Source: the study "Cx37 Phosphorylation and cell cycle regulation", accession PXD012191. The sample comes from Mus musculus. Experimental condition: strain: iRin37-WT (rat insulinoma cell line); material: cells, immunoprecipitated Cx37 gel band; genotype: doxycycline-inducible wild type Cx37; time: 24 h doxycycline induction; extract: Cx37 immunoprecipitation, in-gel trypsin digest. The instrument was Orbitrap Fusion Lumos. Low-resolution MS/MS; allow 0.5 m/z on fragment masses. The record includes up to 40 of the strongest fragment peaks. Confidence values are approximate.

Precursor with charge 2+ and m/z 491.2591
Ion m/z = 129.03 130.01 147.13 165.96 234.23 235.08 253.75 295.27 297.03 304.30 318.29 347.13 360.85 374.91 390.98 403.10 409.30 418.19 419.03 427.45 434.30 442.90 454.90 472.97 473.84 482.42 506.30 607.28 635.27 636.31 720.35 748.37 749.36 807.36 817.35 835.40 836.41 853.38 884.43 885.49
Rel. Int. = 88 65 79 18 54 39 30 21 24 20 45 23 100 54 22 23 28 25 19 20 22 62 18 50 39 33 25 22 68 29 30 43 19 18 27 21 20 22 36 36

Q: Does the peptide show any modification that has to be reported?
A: Yes, specifically oxidation on M3 and oxidation on M5.

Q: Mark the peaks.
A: 147.13 (y1), 234.23 (y2), 347.13 (y3), 607.28 (y5), 304.30 (y5++), 318.29 (b3), 635.27 (b6), 748.37 (b7), 835.40 (b8), 129.03 (y1-H2O), 817.35 (b8-H2O), 720.35 (a7), 482.42 (precursor-H2O++), 636.31 (b6 M+1), 749.36 (b7 M+1)

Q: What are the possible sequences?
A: GIM(ox)GM(ox)LISK (0.85) / DAMFGILSK (0.10)
The fragments do not clearly separate these candidates.

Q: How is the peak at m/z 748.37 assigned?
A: Peak at m/z 748.37, assigned b7: the first 7 residues (GIMGMLI), charge 1+.